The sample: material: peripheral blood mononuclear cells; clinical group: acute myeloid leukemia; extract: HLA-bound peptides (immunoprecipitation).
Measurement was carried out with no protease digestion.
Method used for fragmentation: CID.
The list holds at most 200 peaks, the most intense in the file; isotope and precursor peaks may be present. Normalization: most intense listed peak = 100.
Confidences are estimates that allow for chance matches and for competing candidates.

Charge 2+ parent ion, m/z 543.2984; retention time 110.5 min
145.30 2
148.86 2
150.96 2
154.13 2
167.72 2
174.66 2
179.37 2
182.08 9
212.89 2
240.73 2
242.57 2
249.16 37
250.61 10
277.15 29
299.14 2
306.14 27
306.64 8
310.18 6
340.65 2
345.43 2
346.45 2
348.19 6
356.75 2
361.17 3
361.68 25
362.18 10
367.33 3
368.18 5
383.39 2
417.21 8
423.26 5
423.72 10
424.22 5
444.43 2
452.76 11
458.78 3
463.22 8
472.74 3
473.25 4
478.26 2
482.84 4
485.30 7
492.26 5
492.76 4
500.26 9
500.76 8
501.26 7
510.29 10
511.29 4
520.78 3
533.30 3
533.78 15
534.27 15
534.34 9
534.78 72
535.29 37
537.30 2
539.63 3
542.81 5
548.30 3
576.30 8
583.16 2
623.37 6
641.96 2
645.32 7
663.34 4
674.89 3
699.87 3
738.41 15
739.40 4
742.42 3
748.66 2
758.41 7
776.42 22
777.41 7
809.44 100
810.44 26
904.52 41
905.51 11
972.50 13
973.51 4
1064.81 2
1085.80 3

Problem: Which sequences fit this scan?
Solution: IYADLSLKY - near certain

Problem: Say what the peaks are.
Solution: a2 at 249.16, b2 at 277.15, y2 at 310.18, b3 at 348.19, y3 at 423.26, b8 2+ at 452.76, b4 at 463.22, y4 at 510.29, y4 iso1 at 511.29, precursor-NH3 2+ at 534.78, precursor-NH3 2+ iso1 at 535.29, a5 at 548.30, b5 at 576.30, y5 at 623.37, b6-H2O at 645.32, b6 at 663.34, y6 at 738.41, b7-H2O at 758.41, b7 at 776.42, b7 iso1 at 777.41, y7 at 809.44, y7 iso1 at 810.44, b8 at 904.52, y8 at 972.50, y8 iso1 at 973.51